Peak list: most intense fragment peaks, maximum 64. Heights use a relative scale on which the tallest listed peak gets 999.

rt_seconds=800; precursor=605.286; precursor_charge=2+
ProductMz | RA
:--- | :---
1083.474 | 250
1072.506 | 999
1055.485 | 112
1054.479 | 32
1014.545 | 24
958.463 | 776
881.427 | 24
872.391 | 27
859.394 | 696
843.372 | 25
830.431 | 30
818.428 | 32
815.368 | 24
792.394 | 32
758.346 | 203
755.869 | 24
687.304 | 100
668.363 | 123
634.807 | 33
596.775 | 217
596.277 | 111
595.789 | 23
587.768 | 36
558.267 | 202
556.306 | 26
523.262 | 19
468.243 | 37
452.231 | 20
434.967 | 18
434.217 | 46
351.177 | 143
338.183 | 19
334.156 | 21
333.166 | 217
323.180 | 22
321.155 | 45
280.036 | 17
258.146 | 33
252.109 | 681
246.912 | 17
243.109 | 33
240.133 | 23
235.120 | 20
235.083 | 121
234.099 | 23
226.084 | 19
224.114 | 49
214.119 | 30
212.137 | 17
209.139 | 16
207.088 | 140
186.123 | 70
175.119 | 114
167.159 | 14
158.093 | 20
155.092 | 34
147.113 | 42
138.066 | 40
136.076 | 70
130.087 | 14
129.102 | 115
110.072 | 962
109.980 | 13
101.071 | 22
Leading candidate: HNVTAEGYYR, almost certain, 99%
Molecular formula: C53H76N16O17; Theoretical neutral mass: 1208.5574 Da; Intensity explained: 81%; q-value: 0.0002; From protein: Large ribosomal subunit protein bL32 (rpmF, Q9KQH3); Protein positions: 40-49; Organism: Vibrio cholerae; Neutral mass: 1208.557 Da
Identified fragments: 1072.506 y9 | 110.072 immonium H | 958.463 y8 | 859.394 y7 | 252.109 b2 | 333.166 b3-H2O | 596.775 precursor-NH3^2 | 758.346 y6 | 558.267 y4 | 351.177 b3 | 235.083 b2-NH3 | 175.119 y1 | 1055.485 y9-NH3 | 596.277 precursor-H2O^2 | 687.304 y5 | 186.123 int. NV-CO | 136.076 immonium Y | 224.114 a2 | 434.217 b4-H2O | 321.155 y2-NH3 | 214.119 int. NV | 872.391 b8 | 234.099 b2-H2O | 323.180 a3 | 158.093 y1-NH3 | 523.262 b5 | 338.183 y2

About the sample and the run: The sample was sourced from Vibrio cholerae O1 biovar El Tor str. N16961. Cells lysed by French Press, membranes pelleted by ultracentrifugation, SDS-PAGE gel cut into 10 bands, in-gel trypsin digestion, nanoLC-MS/MS on Orbitrap Fusion Lumos, data-dependent acquisition. Protease used: trypsin. The instrument was Orbitrap Fusion Lumos.